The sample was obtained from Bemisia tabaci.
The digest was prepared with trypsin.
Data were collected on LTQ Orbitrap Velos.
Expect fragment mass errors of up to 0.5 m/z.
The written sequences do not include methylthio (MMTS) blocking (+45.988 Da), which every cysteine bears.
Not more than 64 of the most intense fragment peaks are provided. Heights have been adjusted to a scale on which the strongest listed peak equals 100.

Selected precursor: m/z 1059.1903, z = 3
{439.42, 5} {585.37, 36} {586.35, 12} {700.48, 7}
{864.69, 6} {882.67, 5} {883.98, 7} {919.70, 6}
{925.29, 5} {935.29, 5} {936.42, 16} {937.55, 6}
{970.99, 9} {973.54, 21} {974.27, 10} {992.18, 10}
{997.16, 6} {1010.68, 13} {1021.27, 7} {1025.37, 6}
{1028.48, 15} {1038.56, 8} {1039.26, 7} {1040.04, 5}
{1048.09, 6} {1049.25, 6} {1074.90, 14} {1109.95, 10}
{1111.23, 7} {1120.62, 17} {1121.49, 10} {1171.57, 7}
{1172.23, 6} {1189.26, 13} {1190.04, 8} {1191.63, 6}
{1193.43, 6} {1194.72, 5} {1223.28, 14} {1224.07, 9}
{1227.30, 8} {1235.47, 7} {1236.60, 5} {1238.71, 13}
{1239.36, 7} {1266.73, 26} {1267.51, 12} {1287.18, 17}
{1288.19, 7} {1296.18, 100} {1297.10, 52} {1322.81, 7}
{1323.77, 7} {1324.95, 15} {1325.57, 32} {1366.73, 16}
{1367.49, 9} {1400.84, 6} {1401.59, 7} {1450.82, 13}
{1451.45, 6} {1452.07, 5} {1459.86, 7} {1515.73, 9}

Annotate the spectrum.
585.37 y5; 700.48 y6 +D; 936.42 y8 +HV; 1235.47 y11 +DAL; 1194.72 y20^2+; 1223.28 y21^2+ +G; 1266.73 y22^2+ +S; 1366.73 y24^2+ +SI; 1459.86 y25^2+ +W; 973.54 y25^3+; 935.29 b8; 970.99 b16^2+; 1028.48 b17^2+ +D; 1189.26 b20^2+ +ALH; 1238.71 b21^2+ +V; 1296.18 b22^2+ +D; 1010.68 b26^3+; 1048.09 y18-H2O^2+; 1287.18 b22-H2O^2+; 1120.62 y10 or b19^2+; 1450.82 b25^2+ or y25-H2O^2+; 586.35 y5 isotope; 937.55 y8 isotope; 1236.60 y11 isotope

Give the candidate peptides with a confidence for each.
WAWSISGFKEYGLYHDDALHVDPIVEK [0.99]